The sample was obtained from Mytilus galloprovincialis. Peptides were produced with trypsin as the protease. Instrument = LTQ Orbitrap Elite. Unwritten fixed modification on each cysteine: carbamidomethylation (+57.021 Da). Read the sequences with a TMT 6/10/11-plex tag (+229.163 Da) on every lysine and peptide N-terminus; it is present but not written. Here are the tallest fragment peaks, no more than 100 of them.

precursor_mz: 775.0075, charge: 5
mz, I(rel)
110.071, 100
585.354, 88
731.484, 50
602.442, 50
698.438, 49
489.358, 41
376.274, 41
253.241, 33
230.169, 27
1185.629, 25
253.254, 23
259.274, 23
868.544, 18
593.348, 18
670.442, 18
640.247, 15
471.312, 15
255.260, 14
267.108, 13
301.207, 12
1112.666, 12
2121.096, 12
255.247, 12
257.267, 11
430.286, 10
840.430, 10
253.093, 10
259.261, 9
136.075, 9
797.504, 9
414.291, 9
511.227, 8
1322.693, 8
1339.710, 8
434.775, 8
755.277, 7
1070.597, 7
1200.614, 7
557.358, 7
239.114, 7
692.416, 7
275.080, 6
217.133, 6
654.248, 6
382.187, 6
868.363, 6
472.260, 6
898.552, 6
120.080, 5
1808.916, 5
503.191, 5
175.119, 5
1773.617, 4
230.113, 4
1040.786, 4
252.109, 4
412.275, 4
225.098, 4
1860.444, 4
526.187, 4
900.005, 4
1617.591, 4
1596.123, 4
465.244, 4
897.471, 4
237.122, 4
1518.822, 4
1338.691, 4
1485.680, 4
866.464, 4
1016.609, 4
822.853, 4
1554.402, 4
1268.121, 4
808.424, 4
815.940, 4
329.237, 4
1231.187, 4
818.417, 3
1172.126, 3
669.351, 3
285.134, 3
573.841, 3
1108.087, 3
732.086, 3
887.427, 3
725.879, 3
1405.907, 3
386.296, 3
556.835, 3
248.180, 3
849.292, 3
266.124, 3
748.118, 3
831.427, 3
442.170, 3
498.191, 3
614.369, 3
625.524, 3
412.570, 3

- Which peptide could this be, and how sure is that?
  {"AIGNIVTGDDHQTQLVLDHNCLDPFHELLK": "secure, 99%"}

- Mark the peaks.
  imm H = 110.071, imm F = 120.080, DH-CO internal = 225.098, QT internal = 230.113, intact tag = 230.169, HE-CO internal = 239.114, HN internal = 252.109, DH internal = 253.093, HQ internal = 266.124, HE internal = 267.108, NC internal = 275.080, FH internal = 285.134, b1 = 301.207, y1 = 376.274, PFH internal = 382.187, a2 = 386.296, b2 = 414.291, y5(2+) = 434.775, VLDH internal = 465.244, b3 = 471.312, y2 = 489.358, NCLD internal = 503.191, PFHE internal = 511.227, y7(2+) = 556.835, a4 = 557.358, b4 = 585.354, y3 = 602.442, a5 = 670.442, b5 = 698.438, b12(2+) = 725.879, y4 = 731.484, b6 = 797.504, b14-H2O(2+) = 831.427, b14(2+) = 840.430, y5 = 868.544, b7 = 898.552, b9 = 1070.597, y7 = 1112.666, b10 = 1185.629, b11 = 1322.693

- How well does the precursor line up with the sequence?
  The calculated m/z comes out at 775.0101, for an error of -3.3 ppm.

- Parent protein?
  Importin subunit alpha (MGAL_10B076265, A0A8B6CGX8), residues 306 to 335.